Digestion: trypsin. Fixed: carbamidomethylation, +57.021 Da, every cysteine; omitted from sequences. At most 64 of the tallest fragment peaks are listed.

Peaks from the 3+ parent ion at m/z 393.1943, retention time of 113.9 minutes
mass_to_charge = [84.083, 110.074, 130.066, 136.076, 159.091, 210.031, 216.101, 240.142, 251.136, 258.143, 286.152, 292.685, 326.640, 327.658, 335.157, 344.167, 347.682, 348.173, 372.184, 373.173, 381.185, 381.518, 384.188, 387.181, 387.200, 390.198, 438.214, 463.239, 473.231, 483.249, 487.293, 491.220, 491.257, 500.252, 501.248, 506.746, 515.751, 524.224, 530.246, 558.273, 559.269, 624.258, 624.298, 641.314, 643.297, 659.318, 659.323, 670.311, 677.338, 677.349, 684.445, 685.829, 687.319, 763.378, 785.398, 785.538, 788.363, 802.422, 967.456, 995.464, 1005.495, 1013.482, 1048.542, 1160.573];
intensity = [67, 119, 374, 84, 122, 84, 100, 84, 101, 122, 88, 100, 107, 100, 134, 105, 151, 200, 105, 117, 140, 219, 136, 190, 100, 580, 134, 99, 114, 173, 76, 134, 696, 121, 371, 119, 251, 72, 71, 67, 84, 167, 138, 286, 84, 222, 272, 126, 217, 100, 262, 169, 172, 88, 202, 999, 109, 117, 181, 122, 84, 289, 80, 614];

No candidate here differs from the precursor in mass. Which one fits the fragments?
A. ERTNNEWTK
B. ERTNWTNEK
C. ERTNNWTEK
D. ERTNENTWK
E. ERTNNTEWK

(B)

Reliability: 0.99
Matched peaks:
84.083  immonium K-NH3
130.066  y2-NH3(2+)
159.091  immonium W
216.101  TN internal
258.143  y2-H2O
286.152  b2
335.157  b5-H2O(2+)
344.167  b5(2+)
372.184  y3-H2O
373.173  y3-NH3
387.181  prec-H2O(3+)
387.200  b3
390.198  y3
438.214  y7-NH3(2+)
473.231  y4-H2O
483.249  b4-H2O
491.257  y4
501.248  b4
515.751  y8-H2O(2+)
659.318  y5-H2O
659.323  a5
670.311  b5-NH3
677.338  y5
687.319  b5
788.363  b6
1013.482  b8-H2O
1048.542  y8